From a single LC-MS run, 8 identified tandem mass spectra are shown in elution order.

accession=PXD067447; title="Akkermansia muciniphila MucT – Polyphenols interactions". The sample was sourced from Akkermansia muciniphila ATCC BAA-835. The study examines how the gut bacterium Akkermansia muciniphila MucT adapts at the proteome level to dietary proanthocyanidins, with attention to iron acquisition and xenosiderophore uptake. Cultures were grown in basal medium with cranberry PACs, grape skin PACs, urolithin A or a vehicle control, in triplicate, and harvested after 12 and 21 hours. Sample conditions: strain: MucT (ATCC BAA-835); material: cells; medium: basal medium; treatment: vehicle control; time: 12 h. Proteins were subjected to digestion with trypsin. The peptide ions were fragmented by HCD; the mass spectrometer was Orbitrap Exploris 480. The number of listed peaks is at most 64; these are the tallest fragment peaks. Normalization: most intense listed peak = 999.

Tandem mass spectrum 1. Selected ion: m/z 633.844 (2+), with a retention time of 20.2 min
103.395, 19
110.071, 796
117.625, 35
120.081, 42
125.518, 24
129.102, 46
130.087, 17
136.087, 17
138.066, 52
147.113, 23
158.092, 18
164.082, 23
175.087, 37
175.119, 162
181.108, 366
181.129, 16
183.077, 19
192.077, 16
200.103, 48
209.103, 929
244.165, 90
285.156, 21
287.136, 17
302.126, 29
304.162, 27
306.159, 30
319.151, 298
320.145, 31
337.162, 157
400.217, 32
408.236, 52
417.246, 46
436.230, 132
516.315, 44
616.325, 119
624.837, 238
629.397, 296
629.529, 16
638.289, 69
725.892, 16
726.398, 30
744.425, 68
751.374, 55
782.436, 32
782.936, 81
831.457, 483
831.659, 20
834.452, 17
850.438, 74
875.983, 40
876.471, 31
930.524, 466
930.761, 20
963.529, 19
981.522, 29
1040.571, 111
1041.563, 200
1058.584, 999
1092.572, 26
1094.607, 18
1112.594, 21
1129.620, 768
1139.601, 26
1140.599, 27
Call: HAQVSDLVIER
Confidence: 99%
Competing matches: none in contention
Elemental formula: C54H91N17O18
Intensity explained: 86%
From protein: Transcription termination factor Rho (rho, B2UR37)
Residues: 296-306
Taxon: Akkermansia muciniphila
Fragment matches:
103.395, 19 (?)
110.071, 796 (imm H)
117.625, 35 (?)
120.081, 42 (?)
125.518, 24 (?)
129.102, 46 (?)
130.087, 17 (?)
136.087, 17 (?)
138.066, 52 (?)
147.113, 23 (?)
158.092, 18 (y1-NH3)
164.082, 23 (?)
175.087, 37 (?)
175.119, 162 (y1)
181.108, 366 (a2)
181.129, 16 (?)
183.077, 19 (?)
192.077, 16 (?)
200.103, 48 (int AQ)
209.103, 929 (b2)
244.165, 90 (?)
285.156, 21 (?)
287.136, 17 (y2-NH3)
302.126, 29 (?)
304.162, 27 (y2)
306.159, 30 (?)
319.151, 298 (b3-H2O)
320.145, 31 (?)
337.162, 157 (b3)
400.217, 32 (y3-NH3)
408.236, 52 (a4)
417.246, 46 (y3)
436.230, 132 (b4)
516.315, 44 (y4)
616.325, 119 (?)
624.837, 238 (parent-H2O^2+)
629.397, 296 (y5)
629.529, 16 (?)
638.289, 69 (b6)
725.892, 16 (?)
726.398, 30 (?)
744.425, 68 (y6)
751.374, 55 (b7)
782.436, 32 (?)
782.936, 81 (?)
831.457, 483 (y7)
831.659, 20 (?)
834.452, 17 (?)
850.438, 74 (b8)
875.983, 40 (?)
876.471, 31 (?)
930.524, 466 (y8)
930.761, 20 (?)
963.529, 19 (b9)
981.522, 29 (?)
1040.571, 111 (y9-H2O)
1041.563, 200 (y9-NH3)
1058.584, 999 (y9)
1092.572, 26 (b10)
1094.607, 18 (?)
1112.594, 21 (y10-NH3)
1129.620, 768 (y10)
1139.601, 26 (?)
1140.599, 27 (?)

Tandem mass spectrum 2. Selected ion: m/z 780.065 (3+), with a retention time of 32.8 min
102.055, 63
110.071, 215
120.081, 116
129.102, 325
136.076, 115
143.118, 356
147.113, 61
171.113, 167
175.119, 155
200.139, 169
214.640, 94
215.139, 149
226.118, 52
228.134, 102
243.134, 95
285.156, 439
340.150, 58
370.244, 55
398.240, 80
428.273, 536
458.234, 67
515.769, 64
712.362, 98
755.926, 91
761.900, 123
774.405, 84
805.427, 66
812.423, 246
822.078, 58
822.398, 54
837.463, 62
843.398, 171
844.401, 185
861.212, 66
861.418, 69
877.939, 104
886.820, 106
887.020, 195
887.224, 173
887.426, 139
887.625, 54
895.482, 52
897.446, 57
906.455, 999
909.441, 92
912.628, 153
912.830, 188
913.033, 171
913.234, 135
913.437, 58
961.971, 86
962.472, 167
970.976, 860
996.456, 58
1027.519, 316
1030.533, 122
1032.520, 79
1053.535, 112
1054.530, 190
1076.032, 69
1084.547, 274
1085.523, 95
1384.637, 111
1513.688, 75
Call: GINLEGMTVEVAKHMNADPRR
Confidence: 99%
Competing matches: none in contention
Elemental formula: C97H164N32O31S2
Intensity explained: 60%
From protein: OsmC family protein (Amuc_0342, B2UMX5)
Residues: 66-86
Taxon: Akkermansia muciniphila
Fragment matches:
102.055, 63 (imm E)
110.071, 215 (imm H)
120.081, 116 (?)
129.102, 325 (?)
136.076, 115 (?)
143.118, 356 (a2)
147.113, 61 (?)
171.113, 167 (b2)
175.119, 155 (y1)
200.139, 169 (int AK)
214.640, 94 (y3^2+)
215.139, 149 (int LE-CO)
226.118, 52 (?)
228.134, 102 (int IN)
243.134, 95 (int LE)
285.156, 439 (b3)
340.150, 58 (?)
370.244, 55 (a4)
398.240, 80 (b4)
428.273, 536 (y3)
458.234, 67 (?)
515.769, 64 (?)
712.362, 98 (y12^2+)
755.926, 91 (?)
761.900, 123 (y13^2+)
774.405, 84 (?)
805.427, 66 (?)
812.423, 246 (y14^2+)
822.078, 58 (?)
822.398, 54 (?)
837.463, 62 (?)
843.398, 171 (?)
844.401, 185 (?)
861.212, 66 (?)
861.418, 69 (?)
877.939, 104 (y15^2+)
886.820, 106 (?)
887.020, 195 (?)
887.224, 173 (?)
887.426, 139 (?)
887.625, 54 (?)
895.482, 52 (?)
897.446, 57 (b9-H2O)
906.455, 999 (y16^2+)
909.441, 92 (?)
912.628, 153 (?)
912.830, 188 (?)
913.033, 171 (?)
913.234, 135 (?)
913.437, 58 (?)
961.971, 86 (y17-H2O^2+)
962.472, 167 (y17-H2O^2+ 13C)
970.976, 860 (y17^2+)
996.456, 58 (?)
1027.519, 316 (y18^2+)
1030.533, 122 (?)
1032.520, 79 (?)
1053.535, 112 (?)
1054.530, 190 (?)
1076.032, 69 (y19-NH3^2+)
1084.547, 274 (y19^2+)
1085.523, 95 (?)
1384.637, 111 (?)
1513.688, 75 (?)

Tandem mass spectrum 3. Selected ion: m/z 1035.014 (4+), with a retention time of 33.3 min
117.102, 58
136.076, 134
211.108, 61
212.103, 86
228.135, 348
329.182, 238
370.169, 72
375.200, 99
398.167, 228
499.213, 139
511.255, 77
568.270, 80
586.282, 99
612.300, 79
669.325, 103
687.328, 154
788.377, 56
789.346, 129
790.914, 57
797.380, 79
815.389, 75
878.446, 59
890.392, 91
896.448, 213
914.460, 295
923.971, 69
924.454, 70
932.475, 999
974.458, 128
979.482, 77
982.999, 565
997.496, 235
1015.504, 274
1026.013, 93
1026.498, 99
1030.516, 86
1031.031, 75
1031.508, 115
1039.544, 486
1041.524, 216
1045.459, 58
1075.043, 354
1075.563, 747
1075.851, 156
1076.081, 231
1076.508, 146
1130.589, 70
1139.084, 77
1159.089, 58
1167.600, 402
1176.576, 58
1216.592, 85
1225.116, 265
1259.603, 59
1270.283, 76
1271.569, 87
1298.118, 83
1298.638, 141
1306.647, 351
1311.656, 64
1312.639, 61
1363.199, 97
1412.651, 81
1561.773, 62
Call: VQTPSGGSTVTPNGEIYDGQALTPGEVGISYVMRKGDNNK
Confidence: 90%
Competing matches: none in contention
Elemental formula: C176H282N50O63S
Intensity explained: 67%
From protein: Prepilin-type N-terminal cleavage/methylation domain-containing protein (Amuc_0394, B2UNC1)
Residues: 121-160
Taxon: Akkermansia muciniphila
Fragment matches:
117.102, 58 (?)
136.076, 134 (imm Y)
211.108, 61 (b2-NH3)
212.103, 86 (int PN)
228.135, 348 (b2)
329.182, 238 (b3)
370.169, 72 (?)
375.200, 99 (y3)
398.167, 228 (int PNGE)
499.213, 139 (?)
511.255, 77 (int PNGEI)
568.270, 80 (?)
586.282, 99 (?)
612.300, 79 (?)
669.325, 103 (?)
687.328, 154 (?)
788.377, 56 (?)
789.346, 129 (?)
790.914, 57 (y14^2+)
797.380, 79 (b9-H2O)
815.389, 75 (b9)
878.446, 59 (?)
890.392, 91 (?)
896.448, 213 (b10-H2O)
914.460, 295 (b10)
923.971, 69 (y17-NH3^2+)
924.454, 70 (?)
932.475, 999 (y17^2+)
974.458, 128 (?)
979.482, 77 (?)
982.999, 565 (y18^2+)
997.496, 235 (b11-H2O)
1015.504, 274 (b11)
1026.013, 93 (?)
1026.498, 99 (?)
1030.516, 86 (parent-H2O^4+)
1031.031, 75 (y19-NH3^2+)
1031.508, 115 (?)
1039.544, 486 (y19^2+)
1041.524, 216 (y29^3+)
1045.459, 58 (?)
1075.043, 354 (y20^2+)
1075.563, 747 (?)
1075.851, 156 (?)
1076.081, 231 (?)
1076.508, 146 (?)
1130.589, 70 (y21-NH3^2+)
1139.084, 77 (y21^2+)
1159.089, 58 (y22-NH3^2+)
1167.600, 402 (y22^2+)
1176.576, 58 (?)
1216.592, 85 (b36^3+)
1225.116, 265 (y23^2+)
1259.603, 59 (?)
1270.283, 76 (y37^3+)
1271.569, 87 (?)
1298.118, 83 (y24-NH3^2+)
1298.638, 141 (?)
1306.647, 351 (y24^2+)
1311.656, 64 (y11)
1312.639, 61 (?)
1363.199, 97 (y25^2+)
1412.651, 81 (b15)
1561.773, 62 (y29^2+)

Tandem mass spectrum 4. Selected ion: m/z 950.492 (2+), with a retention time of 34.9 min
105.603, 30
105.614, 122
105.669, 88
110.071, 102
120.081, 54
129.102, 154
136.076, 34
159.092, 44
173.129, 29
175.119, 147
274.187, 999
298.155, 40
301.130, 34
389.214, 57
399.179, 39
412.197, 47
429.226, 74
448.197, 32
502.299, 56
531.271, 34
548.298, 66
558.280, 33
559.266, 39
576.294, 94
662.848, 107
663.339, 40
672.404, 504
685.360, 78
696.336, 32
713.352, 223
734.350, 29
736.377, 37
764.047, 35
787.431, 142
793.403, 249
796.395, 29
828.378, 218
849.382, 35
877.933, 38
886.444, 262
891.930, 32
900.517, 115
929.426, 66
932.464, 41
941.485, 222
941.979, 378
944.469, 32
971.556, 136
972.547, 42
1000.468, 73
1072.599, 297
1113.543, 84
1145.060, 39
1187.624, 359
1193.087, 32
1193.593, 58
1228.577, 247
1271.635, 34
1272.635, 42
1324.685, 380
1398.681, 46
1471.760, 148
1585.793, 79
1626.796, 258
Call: KWNFHDTAIDGILDVR
Confidence: 99%
Competing matches: none in contention
Elemental formula: C86H130N24O25
Intensity explained: 87%
From protein: site-specific DNA-methyltransferase (cytosine-N(4)-specific) (Amuc_0325, B2UMV9)
Residues: 142-157
Taxon: Akkermansia muciniphila
Fragment matches:
105.603, 30 (?)
105.614, 122 (?)
105.669, 88 (?)
110.071, 102 (imm H)
120.081, 54 (imm F)
129.102, 154 (?)
136.076, 34 (?)
159.092, 44 (imm W)
173.129, 29 (?)
175.119, 147 (y1)
274.187, 999 (y2)
298.155, 40 (b2-NH3)
301.130, 34 (int WN)
389.214, 57 (y3)
399.179, 39 (int NFH)
412.197, 47 (b3-NH3)
429.226, 74 (b3)
448.197, 32 (int WNF)
502.299, 56 (y4)
531.271, 34 (?)
548.298, 66 (a4)
558.280, 33 (b4-H2O)
559.266, 39 (b4-NH3)
576.294, 94 (b4)
662.848, 107 (y12^2+)
663.339, 40 (?)
672.404, 504 (y6)
685.360, 78 (a5)
696.336, 32 (?)
713.352, 223 (b5)
734.350, 29 (?)
736.377, 37 (y13^2+)
764.047, 35 (?)
787.431, 142 (y7)
793.403, 249 (y14^2+)
796.395, 29 (?)
828.378, 218 (b6)
849.382, 35 (?)
877.933, 38 (y15-NH3^2+)
886.444, 262 (y15^2+)
891.930, 32 (?)
900.517, 115 (y8)
929.426, 66 (b7)
932.464, 41 (?)
941.485, 222 (parent-H2O^2+)
941.979, 378 (parent-NH3^2+)
944.469, 32 (?)
971.556, 136 (y9)
972.547, 42 (?)
1000.468, 73 (b8)
1072.599, 297 (y10)
1113.543, 84 (b9)
1145.060, 39 (?)
1187.624, 359 (y11)
1193.087, 32 (?)
1193.593, 58 (?)
1228.577, 247 (b10)
1271.635, 34 (?)
1272.635, 42 (?)
1324.685, 380 (y12)
1398.681, 46 (b12)
1471.760, 148 (y13)
1585.793, 79 (y14)
1626.796, 258 (b14)

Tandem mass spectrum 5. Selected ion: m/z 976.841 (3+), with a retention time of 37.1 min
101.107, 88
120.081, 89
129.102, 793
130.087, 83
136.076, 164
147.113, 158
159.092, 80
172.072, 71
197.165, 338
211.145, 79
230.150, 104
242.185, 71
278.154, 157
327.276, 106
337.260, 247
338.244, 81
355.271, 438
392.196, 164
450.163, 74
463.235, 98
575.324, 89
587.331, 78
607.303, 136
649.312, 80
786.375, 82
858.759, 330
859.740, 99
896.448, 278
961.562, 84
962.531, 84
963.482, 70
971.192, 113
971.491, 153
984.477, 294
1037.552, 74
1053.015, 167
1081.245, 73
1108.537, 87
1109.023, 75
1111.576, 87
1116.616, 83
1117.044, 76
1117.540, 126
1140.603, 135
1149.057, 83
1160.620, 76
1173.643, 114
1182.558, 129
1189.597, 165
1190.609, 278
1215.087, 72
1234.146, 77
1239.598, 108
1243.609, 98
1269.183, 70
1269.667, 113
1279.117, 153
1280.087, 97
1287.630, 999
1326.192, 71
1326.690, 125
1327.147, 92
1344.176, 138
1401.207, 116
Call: KLLPLMQHPALDRGDFYGLNWANMK
Confidence: 99%
Competing matches: none in contention
Elemental formula: C134H206N36O34S2
Intensity explained: 65%
From protein: Alpha amylase catalytic region (Amuc_1637, B2UM13)
Residues: 443-467
Taxon: Akkermansia muciniphila
Fragment matches:
101.107, 88 (a1)
120.081, 89 (imm F)
129.102, 793 (y1-H2O)
130.087, 83 (y1-NH3)
136.076, 164 (imm Y)
147.113, 158 (y1)
159.092, 80 (imm W)
172.072, 71 (?)
197.165, 338 (?)
211.145, 79 (int LP)
230.150, 104 (?)
242.185, 71 (b2)
278.154, 157 (y2)
327.276, 106 (a3)
337.260, 247 (b3-H2O)
338.244, 81 (b3-NH3)
355.271, 438 (b3)
392.196, 164 (y3)
450.163, 74 (?)
463.235, 98 (y4)
575.324, 89 (?)
587.331, 78 (?)
607.303, 136 (int PLMQH)
649.312, 80 (y5)
786.375, 82 (y13^2+)
858.759, 330 (?)
859.740, 99 (?)
896.448, 278 (y23^3+)
961.562, 84 (b8)
962.531, 84 (?)
963.482, 70 (?)
971.192, 113 (?)
971.491, 153 (?)
984.477, 294 (y17^2+)
1037.552, 74 (?)
1053.015, 167 (y18^2+)
1081.245, 73 (?)
1108.537, 87 (y19-NH3^2+)
1109.023, 75 (?)
1111.576, 87 (?)
1116.616, 83 (?)
1117.044, 76 (y19^2+)
1117.540, 126 (y19^2+ 13C)
1140.603, 135 (b20^2+)
1149.057, 83 (?)
1160.620, 76 (?)
1173.643, 114 (?)
1182.558, 129 (y20^2+)
1189.597, 165 (?)
1190.609, 278 (?)
1215.087, 72 (?)
1234.146, 77 (?)
1239.598, 108 (?)
1243.609, 98 (y10)
1269.183, 70 (b22^2+)
1269.667, 113 (?)
1279.117, 153 (y22-NH3^2+)
1280.087, 97 (?)
1287.630, 999 (y22^2+)
1326.192, 71 (b23^2+)
1326.690, 125 (b23^2+ 13C)
1327.147, 92 (?)
1344.176, 138 (y23^2+)
1401.207, 116 (?)

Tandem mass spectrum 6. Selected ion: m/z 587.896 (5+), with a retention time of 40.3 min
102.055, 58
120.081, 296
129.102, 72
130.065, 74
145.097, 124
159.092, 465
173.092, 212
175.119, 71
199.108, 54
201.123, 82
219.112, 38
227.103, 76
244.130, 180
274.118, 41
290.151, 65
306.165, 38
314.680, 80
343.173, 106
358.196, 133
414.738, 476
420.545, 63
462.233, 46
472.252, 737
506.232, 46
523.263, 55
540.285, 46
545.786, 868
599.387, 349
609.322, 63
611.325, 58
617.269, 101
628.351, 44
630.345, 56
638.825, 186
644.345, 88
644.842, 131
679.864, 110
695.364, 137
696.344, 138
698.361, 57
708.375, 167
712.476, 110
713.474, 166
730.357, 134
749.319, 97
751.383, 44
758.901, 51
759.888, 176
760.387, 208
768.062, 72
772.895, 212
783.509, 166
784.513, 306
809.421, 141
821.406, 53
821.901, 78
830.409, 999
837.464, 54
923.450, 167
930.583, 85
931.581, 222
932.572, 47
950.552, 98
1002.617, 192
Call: RADYQDLIRGVAGEDWFDISPEARR
Confidence: 99%
Competing matches: none in contention
Elemental formula: C128H195N39O41
Intensity explained: 62%
From protein: Lysine--tRNA ligase (lysS, B2UQ97)
Residues: 321-345
Taxon: Akkermansia muciniphila
Fragment matches:
102.055, 58 (imm E)
120.081, 296 (imm F)
129.102, 72 (?)
130.065, 74 (?)
145.097, 124 (?)
159.092, 465 (imm W)
173.092, 212 (?)
175.119, 71 (y1)
199.108, 54 (int PE-CO)
201.123, 82 (int IS)
219.112, 38 (?)
227.103, 76 (int PE)
244.130, 180 (?)
274.118, 41 (?)
290.151, 65 (?)
306.165, 38 (y5-NH3^2+)
314.680, 80 (y5^2+)
343.173, 106 (b3)
358.196, 133 (y6^2+)
414.738, 476 (y7^2+)
420.545, 63 (?)
462.233, 46 (?)
472.252, 737 (y8^2+)
506.232, 46 (b4)
523.263, 55 (?)
540.285, 46 (?)
545.786, 868 (y9^2+)
599.387, 349 (?)
609.322, 63 (?)
611.325, 58 (y5-NH3)
617.269, 101 (b5-NH3)
628.351, 44 (y5)
630.345, 56 (?)
638.825, 186 (y10^2+)
644.345, 88 (b11^2+)
644.842, 131 (b11^2+ 13C)
679.864, 110 (b12^2+)
695.364, 137 (?)
696.344, 138 (y11^2+)
698.361, 57 (y6-NH3)
708.375, 167 (b13^2+)
712.476, 110 (?)
713.474, 166 (?)
730.357, 134 (?)
749.319, 97 (b6)
751.383, 44 (?)
758.901, 51 (?)
759.888, 176 (?)
760.387, 208 (?)
768.062, 72 (y20^3+)
772.895, 212 (b14^2+)
783.509, 166 (?)
784.513, 306 (?)
809.421, 141 (?)
821.406, 53 (b15-H2O^2+)
821.901, 78 (b15-NH3^2+)
830.409, 999 (b15^2+)
837.464, 54 (?)
923.450, 167 (b16^2+)
930.583, 85 (?)
931.581, 222 (?)
932.572, 47 (?)
950.552, 98 (?)
1002.617, 192 (?)
Looks chimeric with: TAAFALPLLTR (2+, m/z 587.35): b2 173.092, b3 244.130, b5 462.233, y5 599.387, y6 712.476, y7 783.509, y8 930.583

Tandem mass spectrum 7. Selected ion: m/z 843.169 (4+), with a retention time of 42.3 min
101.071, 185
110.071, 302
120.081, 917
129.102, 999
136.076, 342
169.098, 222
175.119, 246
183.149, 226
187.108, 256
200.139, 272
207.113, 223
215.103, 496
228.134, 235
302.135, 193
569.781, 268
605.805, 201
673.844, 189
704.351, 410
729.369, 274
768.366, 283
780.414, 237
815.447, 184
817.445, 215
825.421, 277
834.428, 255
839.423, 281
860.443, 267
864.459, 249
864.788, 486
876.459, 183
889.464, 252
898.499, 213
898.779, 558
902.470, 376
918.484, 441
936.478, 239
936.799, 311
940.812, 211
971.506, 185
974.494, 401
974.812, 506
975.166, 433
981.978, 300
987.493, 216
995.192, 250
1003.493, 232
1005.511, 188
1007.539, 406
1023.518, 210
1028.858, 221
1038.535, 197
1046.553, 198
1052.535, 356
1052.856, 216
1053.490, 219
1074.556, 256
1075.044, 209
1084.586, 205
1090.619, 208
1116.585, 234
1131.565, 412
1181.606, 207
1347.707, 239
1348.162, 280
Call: VDSFNIDAFVNGKWVCIDNEGKTIGNQVMR
Confidence: 90%
Competing matches: none in contention
Elemental formula: C147H229N41O46S2
Intensity explained: 36%
From protein: alpha-L-fucosidase (Amuc_0392, B2UNB9)
Residues: 436-465
Taxon: Akkermansia muciniphila
Fragment matches:
101.071, 185 (imm Q)
110.071, 302 (?)
120.081, 917 (imm F)
129.102, 999 (?)
136.076, 342 (?)
169.098, 222 (?)
175.119, 246 (y1)
183.149, 226 (?)
187.108, 256 (a2)
200.139, 272 (?)
207.113, 223 (?)
215.103, 496 (b2)
228.134, 235 (?)
302.135, 193 (b3)
569.781, 268 (?)
605.805, 201 (?)
673.844, 189 (y12^2+)
704.351, 410 (y6)
729.369, 274 (?)
768.366, 283 (?)
780.414, 237 (?)
815.447, 184 (?)
817.445, 215 (y7)
825.421, 277 (?)
834.428, 255 (?)
839.423, 281 (?)
860.443, 267 (y23^3+)
864.459, 249 (?)
864.788, 486 (?)
876.459, 183 (?)
889.464, 252 (?)
898.499, 213 (?)
898.779, 558 (y24^3+)
902.470, 376 (?)
918.484, 441 (y8)
936.478, 239 (y25^3+)
936.799, 311 (?)
940.812, 211 (?)
971.506, 185 (?)
974.494, 401 (y26^3+)
974.812, 506 (?)
975.166, 433 (?)
981.978, 300 (y17^2+)
987.493, 216 (?)
995.192, 250 (?)
1003.493, 232 (b18-H2O^2+)
1005.511, 188 (?)
1007.539, 406 (?)
1023.518, 210 (y27^3+)
1028.858, 221 (?)
1038.535, 197 (?)
1046.553, 198 (?)
1052.535, 356 (y28^3+)
1052.856, 216 (?)
1053.490, 219 (?)
1074.556, 256 (y19^2+)
1075.044, 209 (?)
1084.586, 205 (?)
1090.619, 208 (?)
1116.585, 234 (?)
1131.565, 412 (y20^2+)
1181.606, 207 (?)
1347.707, 239 (?)
1348.162, 280 (?)

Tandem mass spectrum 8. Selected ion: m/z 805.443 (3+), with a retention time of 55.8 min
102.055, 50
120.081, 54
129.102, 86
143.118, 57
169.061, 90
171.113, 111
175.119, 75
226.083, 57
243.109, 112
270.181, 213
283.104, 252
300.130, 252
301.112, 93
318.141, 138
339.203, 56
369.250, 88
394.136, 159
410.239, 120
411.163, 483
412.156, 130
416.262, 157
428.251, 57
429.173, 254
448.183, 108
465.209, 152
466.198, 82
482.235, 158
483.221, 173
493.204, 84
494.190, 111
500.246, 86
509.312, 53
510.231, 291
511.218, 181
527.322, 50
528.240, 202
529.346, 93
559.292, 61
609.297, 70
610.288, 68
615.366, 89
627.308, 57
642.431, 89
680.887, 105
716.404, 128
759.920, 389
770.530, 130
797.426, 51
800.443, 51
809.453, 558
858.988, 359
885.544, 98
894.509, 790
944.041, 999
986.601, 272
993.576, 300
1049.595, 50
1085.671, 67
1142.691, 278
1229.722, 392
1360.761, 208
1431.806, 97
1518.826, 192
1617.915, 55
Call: EGNQVVAVVSAMSGVTDKLIGLAR
Confidence: 99%
Competing matches: none in contention
Elemental formula: C103H180N30O34S
Intensity explained: 82%
From protein: Aspartokinase (Amuc_1965, B2UNR2)
Residues: 32-55
Taxon: Akkermansia muciniphila
Fragment matches:
102.055, 50 (a1)
120.081, 54 (?)
129.102, 86 (?)
143.118, 57 (int VA-CO)
169.061, 90 (b2-H2O)
171.113, 111 (int VA)
175.119, 75 (y1)
226.083, 57 (?)
243.109, 112 (int NQ)
270.181, 213 (int VVA)
283.104, 252 (b3-H2O)
300.130, 252 (int GNQ)
301.112, 93 (b3)
318.141, 138 (?)
339.203, 56 (?)
369.250, 88 (int VVAV)
394.136, 159 (?)
410.239, 120 (?)
411.163, 483 (b4-H2O)
412.156, 130 (?)
416.262, 157 (y4)
428.251, 57 (?)
429.173, 254 (b4)
448.183, 108 (?)
465.209, 152 (?)
466.198, 82 (?)
482.235, 158 (?)
483.221, 173 (?)
493.204, 84 (?)
494.190, 111 (?)
500.246, 86 (a5)
509.312, 53 (?)
510.231, 291 (b5-H2O)
511.218, 181 (b5-NH3)
527.322, 50 (?)
528.240, 202 (b5)
529.346, 93 (y5)
559.292, 61 (?)
609.297, 70 (b6-H2O)
610.288, 68 (b6-NH3)
615.366, 89 (y12^2+)
627.308, 57 (b6)
642.431, 89 (y6)
680.887, 105 (y13^2+)
716.404, 128 (y14^2+)
759.920, 389 (y15^2+)
770.530, 130 (y7)
797.426, 51 (?)
800.443, 51 (y16-H2O^2+)
809.453, 558 (y16^2+)
858.988, 359 (y17^2+)
885.544, 98 (y8)
894.509, 790 (y18^2+)
944.041, 999 (y19^2+)
986.601, 272 (y9)
993.576, 300 (y20^2+)
1049.595, 50 (?)
1085.671, 67 (y10)
1142.691, 278 (y11)
1229.722, 392 (y12)
1360.761, 208 (y13)
1431.806, 97 (y14)
1518.826, 192 (y15)
1617.915, 55 (y16)